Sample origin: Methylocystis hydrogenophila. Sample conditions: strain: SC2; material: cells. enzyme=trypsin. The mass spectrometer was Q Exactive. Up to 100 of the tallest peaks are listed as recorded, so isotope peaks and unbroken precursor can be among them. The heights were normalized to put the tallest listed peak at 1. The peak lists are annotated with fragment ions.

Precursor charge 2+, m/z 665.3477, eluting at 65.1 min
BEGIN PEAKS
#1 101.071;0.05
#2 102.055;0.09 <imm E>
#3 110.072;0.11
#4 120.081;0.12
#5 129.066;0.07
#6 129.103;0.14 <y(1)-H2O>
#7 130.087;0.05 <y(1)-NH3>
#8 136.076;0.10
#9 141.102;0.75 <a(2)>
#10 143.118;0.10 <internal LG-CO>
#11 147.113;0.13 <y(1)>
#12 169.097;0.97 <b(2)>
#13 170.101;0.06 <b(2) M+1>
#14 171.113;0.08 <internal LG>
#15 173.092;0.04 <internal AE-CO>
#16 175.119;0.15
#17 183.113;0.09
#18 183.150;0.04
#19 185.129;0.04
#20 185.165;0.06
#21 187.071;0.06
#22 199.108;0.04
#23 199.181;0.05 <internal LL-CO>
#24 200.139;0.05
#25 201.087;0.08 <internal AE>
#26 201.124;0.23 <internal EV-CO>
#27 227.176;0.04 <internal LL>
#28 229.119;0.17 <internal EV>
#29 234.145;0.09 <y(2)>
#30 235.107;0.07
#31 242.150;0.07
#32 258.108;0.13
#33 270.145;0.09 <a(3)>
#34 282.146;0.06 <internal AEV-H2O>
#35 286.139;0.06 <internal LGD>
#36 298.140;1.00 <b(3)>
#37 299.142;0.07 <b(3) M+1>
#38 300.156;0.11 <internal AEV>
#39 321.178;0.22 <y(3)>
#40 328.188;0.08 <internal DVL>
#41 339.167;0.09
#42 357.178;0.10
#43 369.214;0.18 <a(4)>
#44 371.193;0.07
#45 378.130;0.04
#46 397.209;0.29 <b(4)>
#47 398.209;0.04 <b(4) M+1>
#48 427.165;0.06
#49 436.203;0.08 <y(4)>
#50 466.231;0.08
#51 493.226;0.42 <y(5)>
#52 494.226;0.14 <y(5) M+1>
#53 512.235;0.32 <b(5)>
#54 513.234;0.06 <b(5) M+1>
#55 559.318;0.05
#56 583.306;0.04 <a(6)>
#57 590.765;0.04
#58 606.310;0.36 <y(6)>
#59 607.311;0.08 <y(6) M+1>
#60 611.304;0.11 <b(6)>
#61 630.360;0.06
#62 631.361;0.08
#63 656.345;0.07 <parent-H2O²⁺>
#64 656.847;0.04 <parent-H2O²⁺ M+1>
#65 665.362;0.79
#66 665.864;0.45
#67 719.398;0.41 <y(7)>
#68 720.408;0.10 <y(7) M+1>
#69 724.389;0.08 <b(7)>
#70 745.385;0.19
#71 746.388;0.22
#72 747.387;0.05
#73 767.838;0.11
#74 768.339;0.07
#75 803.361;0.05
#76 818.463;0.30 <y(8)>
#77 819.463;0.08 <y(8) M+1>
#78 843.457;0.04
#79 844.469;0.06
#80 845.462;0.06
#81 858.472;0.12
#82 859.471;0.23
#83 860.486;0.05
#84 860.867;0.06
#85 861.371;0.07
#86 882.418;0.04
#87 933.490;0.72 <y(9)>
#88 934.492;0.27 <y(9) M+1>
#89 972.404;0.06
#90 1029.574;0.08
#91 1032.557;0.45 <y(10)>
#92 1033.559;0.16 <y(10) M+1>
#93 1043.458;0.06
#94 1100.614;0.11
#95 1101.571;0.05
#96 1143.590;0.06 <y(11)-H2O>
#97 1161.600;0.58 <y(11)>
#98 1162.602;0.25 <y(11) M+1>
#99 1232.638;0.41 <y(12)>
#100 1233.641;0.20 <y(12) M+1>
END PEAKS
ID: PAEVDVLLGDSSK [99%]
Mass error: -1.1 ppm
Bonds covered: 12 of 12
From protein: GDP-mannose 4,6-dehydratase (gmd, A0A3G8M7U0)
Location: 282-294
Measured neutral mass: 1328.681 Da